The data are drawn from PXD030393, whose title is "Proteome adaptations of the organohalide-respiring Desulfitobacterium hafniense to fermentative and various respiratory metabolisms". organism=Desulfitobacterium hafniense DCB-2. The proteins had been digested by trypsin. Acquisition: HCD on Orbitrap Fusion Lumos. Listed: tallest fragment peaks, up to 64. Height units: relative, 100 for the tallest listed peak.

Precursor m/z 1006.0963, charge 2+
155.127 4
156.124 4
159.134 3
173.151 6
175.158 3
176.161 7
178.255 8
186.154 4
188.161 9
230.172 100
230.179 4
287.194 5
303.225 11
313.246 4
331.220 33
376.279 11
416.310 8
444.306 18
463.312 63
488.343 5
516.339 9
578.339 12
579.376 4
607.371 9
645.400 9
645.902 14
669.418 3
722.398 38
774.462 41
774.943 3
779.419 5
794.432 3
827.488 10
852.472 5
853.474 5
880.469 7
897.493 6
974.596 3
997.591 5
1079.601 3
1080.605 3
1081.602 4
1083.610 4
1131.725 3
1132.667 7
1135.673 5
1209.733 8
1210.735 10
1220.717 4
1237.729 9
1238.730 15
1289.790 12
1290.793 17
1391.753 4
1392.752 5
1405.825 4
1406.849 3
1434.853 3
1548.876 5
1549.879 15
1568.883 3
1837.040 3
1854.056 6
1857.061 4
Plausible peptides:
#1 (+229.16)-TLYDGTK(+229.16)PVDSK(+229.16) [firm]
Modifications: a TMT 6/10/11-plex tag on the N-terminus, a TMT 6/10/11-plex tag on K7 and a TMT 6/10/11-plex tag on K12; Elemental formula: C82[13C]12H154N17[15N]3O27; Organism: Desulfitobacterium hafniense; Precursor neutral mass: 2010.178 Da
Matched peaks: whole tag 230.17; a1 303.23; b1 331.22; y1 376.28; a2 416.31; b2 444.31; y2 463.31; int(GTK(+229.16)) 516.34; y3 578.34; a3 579.38; b3 607.37; y8^2 645.40; y8^2+i 645.90; int(K(+229.16)PVD) 669.42; b4 722.40; y5 774.46; b10^2 774.94; b5 779.42; a6 852.47; b6 880.47; p-NH3^2 997.59; y6 1131.73; a7 1209.73; a7+i 1210.74; b7 1237.73; y8 1289.79; y8+i 1290.79; b10 1548.88; y10-H2O 1549.88